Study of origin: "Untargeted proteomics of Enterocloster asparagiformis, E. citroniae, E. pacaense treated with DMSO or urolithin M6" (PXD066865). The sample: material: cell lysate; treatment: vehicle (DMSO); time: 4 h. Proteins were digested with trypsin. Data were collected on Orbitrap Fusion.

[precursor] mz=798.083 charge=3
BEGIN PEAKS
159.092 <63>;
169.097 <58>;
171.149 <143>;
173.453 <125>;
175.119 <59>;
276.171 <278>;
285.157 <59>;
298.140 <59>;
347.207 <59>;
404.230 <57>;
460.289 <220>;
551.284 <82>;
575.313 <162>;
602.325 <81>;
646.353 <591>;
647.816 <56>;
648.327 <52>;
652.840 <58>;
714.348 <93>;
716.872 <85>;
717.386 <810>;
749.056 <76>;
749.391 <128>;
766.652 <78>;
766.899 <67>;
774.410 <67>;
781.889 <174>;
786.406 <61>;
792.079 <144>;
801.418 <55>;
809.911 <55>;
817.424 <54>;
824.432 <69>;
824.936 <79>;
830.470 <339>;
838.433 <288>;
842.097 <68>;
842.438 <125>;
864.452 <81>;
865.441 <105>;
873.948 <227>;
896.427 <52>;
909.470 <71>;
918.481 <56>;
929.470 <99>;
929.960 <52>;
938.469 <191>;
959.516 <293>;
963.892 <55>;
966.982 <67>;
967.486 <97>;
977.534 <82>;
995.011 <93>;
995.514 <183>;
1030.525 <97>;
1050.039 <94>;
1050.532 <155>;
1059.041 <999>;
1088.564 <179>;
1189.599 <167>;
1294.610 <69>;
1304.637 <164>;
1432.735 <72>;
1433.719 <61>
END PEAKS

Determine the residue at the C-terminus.
Arginine (R).

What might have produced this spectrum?
FKGALEQSVKDTEELAADLATR 0.99

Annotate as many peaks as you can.
- 175.12: y1
- 276.17: b2
- 347.21: y3
- 404.23: b4
- 460.29: y4
- 575.31: y5
- 602.33: b11(2+)
- 646.35: b6
- 652.84: b12(2+)
- 716.87: y13(2+)
- 717.39: y7
- 749.06: y21(3+)
- 749.39: y21(3+)+i
- 774.41: b7
- 781.89: b14(2+)
- 792.08: prec-H2O(3+)
- 801.42: y15-NH3(2+)
- 809.91: y15(2+)
- 830.47: y8
- 838.43: b15(2+)
- 865.44: b16-NH3(2+)
- 873.95: b16(2+)
- 909.47: b17(2+)
- 929.47: y17-H2O(2+)
- 929.96: y17-NH3(2+)
- 938.47: y17(2+)
- 959.52: y9
- 966.98: b18(2+)
- 967.49: b18(2+)+i
- 995.01: y18(2+)
- 995.51: y18(2+)+i
- 1030.53: y19(2+)
- 1050.04: b20-H2O(2+)
- 1050.53: b20-NH3(2+)
- 1059.04: b20(2+)
- 1088.56: y10
- 1189.60: y11
- 1304.64: y12
- 1432.74: y13
- 1433.72: b13